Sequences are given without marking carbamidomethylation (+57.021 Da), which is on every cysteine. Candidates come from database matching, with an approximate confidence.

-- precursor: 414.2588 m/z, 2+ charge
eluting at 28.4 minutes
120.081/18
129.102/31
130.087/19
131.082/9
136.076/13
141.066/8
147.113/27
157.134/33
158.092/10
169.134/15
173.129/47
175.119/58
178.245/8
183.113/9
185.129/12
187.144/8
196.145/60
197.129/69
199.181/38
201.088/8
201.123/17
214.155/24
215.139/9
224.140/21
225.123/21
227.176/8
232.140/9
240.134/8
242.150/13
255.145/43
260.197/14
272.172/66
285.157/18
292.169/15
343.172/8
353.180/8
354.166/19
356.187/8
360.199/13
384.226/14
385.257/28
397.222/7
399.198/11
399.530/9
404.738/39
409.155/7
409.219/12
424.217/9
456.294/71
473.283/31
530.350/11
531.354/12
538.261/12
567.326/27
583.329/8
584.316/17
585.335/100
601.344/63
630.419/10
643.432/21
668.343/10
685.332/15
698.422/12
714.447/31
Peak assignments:
  175.119 y(1) +R
  232.140 y(2) +G
  360.199 y(3) +Q
  473.283 y(4) +I
  601.344 y(5) +Q
  227.176 b(2) +LL
  158.092 y(1)-NH3
  343.172 y(3)-NH3
  584.316 y(5)-NH3
  199.181 a(2)
Assignment: LLQIQGR - 0.98
Modified residues: none; Monoisotopic mass: 826.5025 Da; Mass error: +0.7 ppm; Matched intensity: 18%; Bond coverage: 5 of 6; Protein: CobQ/CobB/MinD/ParA nucleotide binding domain-containing protein (Moth_0316, Q2RLN9)
Likely co-fragmented peptide: QLEALPR (2+), giving b(2) 242.150, y(2) 272.172, y(3) 385.257, y(4) 456.294, y(5) 585.335, y(6) 698.422

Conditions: Taxon: Moorella thermoacetica ATCC 39073. Conditions of this sample: strain: ATCC 39073. Enzyme: trypsin. Precursors were fragmented using HCD; instrument: Orbitrap Fusion Lumos.